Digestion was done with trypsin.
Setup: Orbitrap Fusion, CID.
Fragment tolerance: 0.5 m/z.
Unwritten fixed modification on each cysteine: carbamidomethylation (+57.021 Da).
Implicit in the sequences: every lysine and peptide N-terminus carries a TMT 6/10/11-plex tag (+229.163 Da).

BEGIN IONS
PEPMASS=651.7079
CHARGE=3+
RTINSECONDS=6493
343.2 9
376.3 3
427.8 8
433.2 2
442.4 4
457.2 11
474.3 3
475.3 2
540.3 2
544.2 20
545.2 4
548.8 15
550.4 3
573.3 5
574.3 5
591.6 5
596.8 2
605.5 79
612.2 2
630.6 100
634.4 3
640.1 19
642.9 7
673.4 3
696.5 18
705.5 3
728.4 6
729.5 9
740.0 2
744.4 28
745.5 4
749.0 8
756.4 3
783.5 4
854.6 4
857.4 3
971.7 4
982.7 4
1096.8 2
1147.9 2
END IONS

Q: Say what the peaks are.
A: 457.2 y4, 544.2 y5, 744.4 y7, 857.4 y8, 971.7 y9, 550.4 y10(2+), 642.9 y12(2+), 756.4 y15(2+), 442.4 b2, 612.2 b4, 783.5 b6, 982.7 b8, 1096.8 b9, 548.8 b9(2+), 605.5 b10(2+), 705.5 b12(2+), 749.0 b13(2+), 696.5 b12-H2O(2+), 740.0 b13-H2O(2+), 343.2 y3 or b1, 640.1 b11-H2O(2+) or y6-NH3, 545.2 y5 iso1, 745.5 y7 iso1

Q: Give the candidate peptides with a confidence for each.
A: LVGLGNAQNISISNPAR
Probability: 99%